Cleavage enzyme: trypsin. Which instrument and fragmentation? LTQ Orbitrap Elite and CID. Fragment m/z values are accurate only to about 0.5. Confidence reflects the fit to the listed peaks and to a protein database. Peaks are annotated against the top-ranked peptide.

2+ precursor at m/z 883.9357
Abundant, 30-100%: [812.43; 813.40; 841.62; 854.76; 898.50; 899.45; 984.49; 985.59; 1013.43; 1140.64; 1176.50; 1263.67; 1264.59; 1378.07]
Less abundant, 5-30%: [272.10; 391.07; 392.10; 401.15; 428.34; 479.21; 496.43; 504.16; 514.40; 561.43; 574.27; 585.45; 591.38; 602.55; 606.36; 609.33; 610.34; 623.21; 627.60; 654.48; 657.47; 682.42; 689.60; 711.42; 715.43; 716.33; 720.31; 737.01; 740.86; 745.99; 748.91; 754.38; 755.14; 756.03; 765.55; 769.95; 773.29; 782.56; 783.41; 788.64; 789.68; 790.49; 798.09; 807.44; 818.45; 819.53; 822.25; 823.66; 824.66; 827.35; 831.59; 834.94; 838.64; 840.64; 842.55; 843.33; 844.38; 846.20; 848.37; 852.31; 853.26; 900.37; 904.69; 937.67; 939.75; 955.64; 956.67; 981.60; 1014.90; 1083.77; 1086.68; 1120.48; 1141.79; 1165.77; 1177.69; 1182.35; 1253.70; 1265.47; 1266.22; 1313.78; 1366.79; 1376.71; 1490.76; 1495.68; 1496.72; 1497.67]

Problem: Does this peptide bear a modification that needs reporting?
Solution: No reportable modification.

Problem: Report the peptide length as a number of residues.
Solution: It has 15 residues.

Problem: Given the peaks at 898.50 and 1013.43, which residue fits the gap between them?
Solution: Here the gap is 114.93, a match for aspartate (D) with its residue mass of 115.03.

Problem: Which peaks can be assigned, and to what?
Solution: 272.10: y2 +PR, 401.15: y3 +E, 514.40: y4 +L, 585.45: y5 +A, 898.50: y8 +PSE, 1013.43: y9 +D, 1176.50: y10 +Y, 1263.67: y11 +S, 1376.71: y12 +L, 391.07: b3 +NYL, 504.16: b4 +L, 591.38: b5 +S, 754.38: b6 +Y, 1253.70: b11, 1366.79: b12 +L, 1495.68: b13 +E, 574.27: b5-NH3, 852.31: b7-NH3, 899.45: y8 iso1, 1177.69: y10 iso1, 1264.59: y11 iso1

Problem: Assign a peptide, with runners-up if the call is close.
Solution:
#1 NYLLSYDPSEALEPR: 99%

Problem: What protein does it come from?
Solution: Uncharacterized protein (LOC123062169, A0A3B6EN10, Triticum aestivum), residues 856 to 870; number of other genes with the same peptide: 3.